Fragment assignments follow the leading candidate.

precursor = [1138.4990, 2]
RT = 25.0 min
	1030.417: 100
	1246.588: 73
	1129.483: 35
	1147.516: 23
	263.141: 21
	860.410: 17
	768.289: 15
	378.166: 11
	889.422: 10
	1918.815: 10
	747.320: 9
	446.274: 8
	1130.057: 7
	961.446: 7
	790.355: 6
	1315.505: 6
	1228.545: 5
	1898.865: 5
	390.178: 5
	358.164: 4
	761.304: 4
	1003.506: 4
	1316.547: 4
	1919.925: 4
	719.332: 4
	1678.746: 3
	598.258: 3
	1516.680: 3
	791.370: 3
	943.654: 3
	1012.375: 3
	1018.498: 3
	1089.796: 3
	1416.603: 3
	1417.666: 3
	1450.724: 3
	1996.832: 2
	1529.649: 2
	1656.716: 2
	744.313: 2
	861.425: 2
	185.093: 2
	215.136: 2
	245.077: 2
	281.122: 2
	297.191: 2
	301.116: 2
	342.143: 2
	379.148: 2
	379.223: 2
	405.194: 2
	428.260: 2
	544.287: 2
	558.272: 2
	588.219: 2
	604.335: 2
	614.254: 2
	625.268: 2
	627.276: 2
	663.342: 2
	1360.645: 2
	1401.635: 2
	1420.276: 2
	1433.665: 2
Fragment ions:
y2 +PF 263.141
y3 +D 378.166
y5 +GY 598.258
y6 +Y 761.304
y9 +PGD 1030.417
y10 +V 1129.483
y13 +TGE 1416.603
y17 1918.815
b2 +DE 245.077
b3 +I 358.164
b6 +PEY 747.320
b7 +L 860.410
b8 +T 961.446
b10 +GE 1147.516
b11 +V 1246.588
b15 1678.746
b17 +GY 1898.865
Assignment: DEIPEYLTGEVPGDYGYDPF
Est. probability: 0.99
PTMs: none | Share of listed intensity explained: 67% | Backbone bonds with an ion: 11 of 19 | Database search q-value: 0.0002 | Precursor neutral mass: 2274.983 Da | Specificity: one end was not made by the enzyme | Residues whose order the peaks leave open: D1-E2, P4-Y6, G9-E10, P12-D14, G16-Y17, P19-F20

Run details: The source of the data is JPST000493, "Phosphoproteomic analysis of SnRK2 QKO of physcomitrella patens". Phosphopeptide analysis by LC-MS/MS on a TripleTOF 5600; identification with Mascot and label-free quantification with Skyline. The protease here was trypsin. Data were collected on TripleTOF 5600.